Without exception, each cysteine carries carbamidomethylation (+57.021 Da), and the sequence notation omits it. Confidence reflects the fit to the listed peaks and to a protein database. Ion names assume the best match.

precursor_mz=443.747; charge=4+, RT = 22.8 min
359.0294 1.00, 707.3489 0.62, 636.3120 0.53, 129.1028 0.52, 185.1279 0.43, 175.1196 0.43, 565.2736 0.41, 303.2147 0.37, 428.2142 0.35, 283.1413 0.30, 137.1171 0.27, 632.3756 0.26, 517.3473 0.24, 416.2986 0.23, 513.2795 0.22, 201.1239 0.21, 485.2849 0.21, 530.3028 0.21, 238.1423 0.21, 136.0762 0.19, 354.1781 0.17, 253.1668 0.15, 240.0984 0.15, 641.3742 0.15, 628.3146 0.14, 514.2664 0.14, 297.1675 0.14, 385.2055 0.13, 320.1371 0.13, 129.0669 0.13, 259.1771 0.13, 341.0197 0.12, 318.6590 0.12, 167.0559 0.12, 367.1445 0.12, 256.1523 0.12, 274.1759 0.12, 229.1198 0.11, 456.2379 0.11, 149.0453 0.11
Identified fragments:
mz,ion
175.1196,y_1
303.2147,y_2
416.2986,y_3
517.3473,y_4
259.1771,y_4++
632.3756,y_5
513.2795,b_4
641.3742,b_5
514.2664,b_8++
628.3146,b_10++
253.1668,b_2-NH3
485.2849,a_4
Suggested sequence: LRNEKEQELDTLKR - 0.99
Mods: none | Elemental formula: C74H130N24O26 | Calculated mass: 1770.9588 Da | Explained intensity: 27% | Source protein: DNA topoisomerase 2-alpha (TOP2A, P11388) | Position in protein: 1147-1160 | Measured neutral mass: 1770.959 Da | Residues the ladder does not order: L1-E4, E6-E8

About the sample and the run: Sample source (organism): Homo sapiens. Experimental condition: material: cultured colon cancer cells; method: Q Exactive LC-MS/MS. Proteolytic enzyme: trypsin. The data were collected using HCD fragmentation.